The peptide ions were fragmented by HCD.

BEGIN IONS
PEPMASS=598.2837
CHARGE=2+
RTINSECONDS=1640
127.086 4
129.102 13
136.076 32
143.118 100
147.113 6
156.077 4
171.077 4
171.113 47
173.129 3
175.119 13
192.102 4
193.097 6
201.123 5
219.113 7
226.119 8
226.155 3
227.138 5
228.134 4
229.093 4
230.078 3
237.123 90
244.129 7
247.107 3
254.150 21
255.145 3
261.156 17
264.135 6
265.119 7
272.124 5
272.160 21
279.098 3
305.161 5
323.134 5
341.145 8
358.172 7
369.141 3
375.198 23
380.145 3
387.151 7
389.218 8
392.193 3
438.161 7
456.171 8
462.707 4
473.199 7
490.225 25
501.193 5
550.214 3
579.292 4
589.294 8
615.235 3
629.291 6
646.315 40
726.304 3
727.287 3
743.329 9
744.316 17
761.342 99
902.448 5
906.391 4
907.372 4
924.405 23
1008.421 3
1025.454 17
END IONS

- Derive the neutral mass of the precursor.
  Taking the proton mass 1.00728 off the m/z and then multiplying by 2 gives 1194.553 Da.

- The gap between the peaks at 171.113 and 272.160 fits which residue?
  Observed difference: 101.047. Matching residue: threonine (T). Residue mass: 101.048.

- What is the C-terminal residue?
  Residue: lysine (K).

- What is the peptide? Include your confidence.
  * AVTYN(deam)GVDNNK 99%

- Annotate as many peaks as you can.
  129.102 = y1-H2O, 136.076 = immonium Y, 143.118 = a2, 147.113 = y1, 171.113 = b2, 173.129 = internal VT-CO, 201.123 = internal VT, 229.093 = internal NN, 230.078 = internal DN, 237.123 = internal TY-CO, 244.129 = y2-NH3, 247.107 = internal TY-H2O, 254.150 = b3-H2O, 261.156 = y2, 265.119 = internal TY, 272.124 = internal N(deam)GV, 272.160 = b3, 279.098 = internal YN(deam), 358.172 = y3-NH3, 375.198 = y3, 380.145 = internal TYN(deam), 387.151 = internal N(deam)GVD, 462.707 = y8++, 473.199 = y4-NH3, 490.225 = y4, 589.294 = y5, 629.291 = y6-NH3, 646.315 = y6, 743.329 = y7-H2O, 744.316 = y7-NH3, 761.342 = y7, 906.391 = y8-H2O, 907.372 = y8-NH3, 924.405 = y8, 1008.421 = y9-NH3, 1025.454 = y9

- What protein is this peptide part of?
  Septin-7 (SEPTIN7, Q16181), residues 316 to 326.

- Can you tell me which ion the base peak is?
  The ion a2 accounts for m/z 143.118: the first 2 residues (AV), charge 1+, minus CO.

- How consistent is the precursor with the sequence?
  The computed m/z is 598.2831; the error is therefore +1.0 ppm.